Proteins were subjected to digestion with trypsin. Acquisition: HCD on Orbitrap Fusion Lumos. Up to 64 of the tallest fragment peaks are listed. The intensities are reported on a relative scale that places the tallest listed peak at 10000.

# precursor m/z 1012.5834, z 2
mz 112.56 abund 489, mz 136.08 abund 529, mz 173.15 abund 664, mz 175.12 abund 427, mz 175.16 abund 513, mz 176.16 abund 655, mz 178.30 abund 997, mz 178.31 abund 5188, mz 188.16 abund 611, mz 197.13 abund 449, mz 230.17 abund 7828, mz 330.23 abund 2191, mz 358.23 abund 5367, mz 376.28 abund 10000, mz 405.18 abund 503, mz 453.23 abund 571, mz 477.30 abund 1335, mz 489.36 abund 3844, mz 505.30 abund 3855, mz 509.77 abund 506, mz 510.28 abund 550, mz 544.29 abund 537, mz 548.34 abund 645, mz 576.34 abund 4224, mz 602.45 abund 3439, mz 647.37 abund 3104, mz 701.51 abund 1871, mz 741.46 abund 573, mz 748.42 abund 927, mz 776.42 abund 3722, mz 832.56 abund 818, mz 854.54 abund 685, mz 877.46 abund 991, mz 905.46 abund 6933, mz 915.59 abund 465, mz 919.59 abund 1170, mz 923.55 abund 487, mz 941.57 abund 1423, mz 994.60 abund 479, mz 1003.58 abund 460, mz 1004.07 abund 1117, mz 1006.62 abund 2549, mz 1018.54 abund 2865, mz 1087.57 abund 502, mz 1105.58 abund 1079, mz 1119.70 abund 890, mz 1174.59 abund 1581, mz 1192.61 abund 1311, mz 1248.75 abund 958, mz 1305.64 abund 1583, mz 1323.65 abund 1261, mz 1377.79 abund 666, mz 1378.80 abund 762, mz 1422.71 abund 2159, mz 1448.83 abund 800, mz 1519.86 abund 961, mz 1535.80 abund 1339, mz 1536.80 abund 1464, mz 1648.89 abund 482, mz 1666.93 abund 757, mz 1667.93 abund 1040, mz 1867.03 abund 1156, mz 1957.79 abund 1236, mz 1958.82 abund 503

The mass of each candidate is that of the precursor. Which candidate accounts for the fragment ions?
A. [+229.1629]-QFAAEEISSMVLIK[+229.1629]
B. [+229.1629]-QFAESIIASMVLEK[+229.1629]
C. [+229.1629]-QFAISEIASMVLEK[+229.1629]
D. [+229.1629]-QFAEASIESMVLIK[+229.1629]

Candidate A: [+229.1629]-QFAAEEISSMVLIK[+229.1629]. The number of matched b and y ions is 26 for A, 8 for B, 8 for C and 20 for D.

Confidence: 99%
Labelled peaks:
y1	376.28
tag ion	230.17
b6	905.46
b1	358.23
b3	576.34
b2	505.30
y2	489.36
b5	776.42
y3	602.45
b4	647.37
b7	1018.54
y7	1006.62
a1	330.23
b11	1422.71
y4	701.51
b10-18	1305.64
b9-18	1174.59
b12 13C	1536.80
b12	1535.80
a2	477.30
b9	1192.61
b10	1323.65
y6	919.59
precursor-17(2+)	1004.07
b8	1105.58
y13 13C	1667.93
a6	877.46
y12	1519.86
y9	1248.75
a5	748.42
y8	1119.70
y5	832.56
y11	1448.83
y10 13C	1378.80
y13	1666.93
y10	1377.79
a3	548.34
internal SSMV	405.18
b8-18	1087.57
b13	1648.89
precursor-18(2+)	1003.58